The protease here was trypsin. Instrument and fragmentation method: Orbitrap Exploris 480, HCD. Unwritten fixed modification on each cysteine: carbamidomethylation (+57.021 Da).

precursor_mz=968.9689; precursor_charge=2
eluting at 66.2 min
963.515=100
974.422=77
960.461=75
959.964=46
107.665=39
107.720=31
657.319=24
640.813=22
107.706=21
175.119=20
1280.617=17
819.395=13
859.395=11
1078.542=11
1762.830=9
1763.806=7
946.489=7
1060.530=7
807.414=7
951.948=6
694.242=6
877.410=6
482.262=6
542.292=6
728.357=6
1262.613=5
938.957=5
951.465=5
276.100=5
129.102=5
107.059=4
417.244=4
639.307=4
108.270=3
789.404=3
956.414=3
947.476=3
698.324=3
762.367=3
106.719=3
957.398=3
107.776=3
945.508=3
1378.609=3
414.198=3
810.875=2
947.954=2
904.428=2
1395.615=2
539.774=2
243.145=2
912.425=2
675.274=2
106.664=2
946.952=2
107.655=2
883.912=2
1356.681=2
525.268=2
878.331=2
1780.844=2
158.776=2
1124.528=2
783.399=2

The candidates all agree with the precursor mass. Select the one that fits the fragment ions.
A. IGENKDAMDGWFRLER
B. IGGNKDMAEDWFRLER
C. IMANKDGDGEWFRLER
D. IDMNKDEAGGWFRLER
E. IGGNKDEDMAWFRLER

Candidate A, IGENKDAMDGWFRLER. A count of matched b and y ions gives 19 for A, 5 for B, 4 for C, 7 for D and 5 for E.

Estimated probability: 99%
Marked peaks: 963.515 y7; 974.422 b9; 960.461 p-NH3 2+; 959.964 p-H2O 2+; 657.319 b6; 640.813 y10 2+; 175.119 y1; 1280.617 y10; 819.395 y13 2+; 859.395 b8; 1078.542 y8; 1762.830 b15; 946.489 y7-NH3; 1060.530 y8-H2O; 542.292 b5; 728.357 b7; 1262.613 y10-H2O; 417.244 y3; 639.307 b6-H2O; 956.414 b9-H2O; 698.324 y11 2+; 762.367 y12 2+; 957.398 b9-NH3; 945.508 y7-H2O; 1378.609 y11-NH3; 414.198 b4; 810.875 y13-NH3 2+; 539.774 y8 2+; 243.145 internal-NK; 912.425 y15 2+; 883.912 y14 2+; 525.268 b5-NH3